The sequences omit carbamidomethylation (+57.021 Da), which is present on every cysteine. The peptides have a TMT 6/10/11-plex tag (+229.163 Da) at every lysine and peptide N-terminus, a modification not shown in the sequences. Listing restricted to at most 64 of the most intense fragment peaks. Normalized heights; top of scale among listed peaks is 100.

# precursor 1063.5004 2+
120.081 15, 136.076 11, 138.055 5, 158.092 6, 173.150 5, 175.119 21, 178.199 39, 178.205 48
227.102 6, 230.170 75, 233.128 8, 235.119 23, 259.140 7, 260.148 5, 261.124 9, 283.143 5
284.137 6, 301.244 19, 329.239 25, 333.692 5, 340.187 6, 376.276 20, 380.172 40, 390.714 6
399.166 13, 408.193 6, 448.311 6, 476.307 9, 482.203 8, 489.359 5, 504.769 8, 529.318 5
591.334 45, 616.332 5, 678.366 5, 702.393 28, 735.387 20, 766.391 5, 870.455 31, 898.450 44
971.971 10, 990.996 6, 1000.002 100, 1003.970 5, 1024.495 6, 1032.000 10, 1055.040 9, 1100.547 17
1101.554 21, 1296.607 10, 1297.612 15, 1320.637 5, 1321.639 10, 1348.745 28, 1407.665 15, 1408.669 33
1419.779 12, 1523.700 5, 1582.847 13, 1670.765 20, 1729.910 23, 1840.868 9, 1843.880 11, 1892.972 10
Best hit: VFDSGYPWDM[Oxidation]IFM[Oxidation]TR (very strong)
Formula: C95[13C]4H141N20[15N]O27S2
Theoretical neutral mass: 2124.9852 Da
Precursor error: +0.5 ppm
Intensity explained: 37%
Backbone bonds with an ion: 8 of 14
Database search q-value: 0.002
Organism: Mus musculus
Observed mass: 2124.986 Da
Residues the ladder does not order: P7-D9, M10-T14
Peaks accounted for: 230.170 intact tag, 591.334 b3, 898.450 b6, 870.455 a6, 329.239 b1, 175.119 y1, 735.387 b5, 301.244 a1, 1297.612 b9+i, 120.081 immonium F, 399.166 int. PWD, 136.076 immonium Y, 1296.607 b9, 476.307 b2, 259.140 y2-NH3, 448.311 a2, 158.092 y1-NH3, 408.193 int. M[Oxidation]IF, 766.391 y6-CH4SO, 678.366 b4

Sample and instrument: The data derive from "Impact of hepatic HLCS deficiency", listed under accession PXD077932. Sample origin: Mus musculus. Conditions of this sample: run type: fraction series; material: liver; genotype: Hlcs floxed; time: 24 h fasted; tmt mix: eGFP-injected control and iCre-injected Hlcs liver knockout; fraction: 11. Protein digestion was performed with trypsin. Instrument = Orbitrap Fusion Lumos; fragmentation = HCD.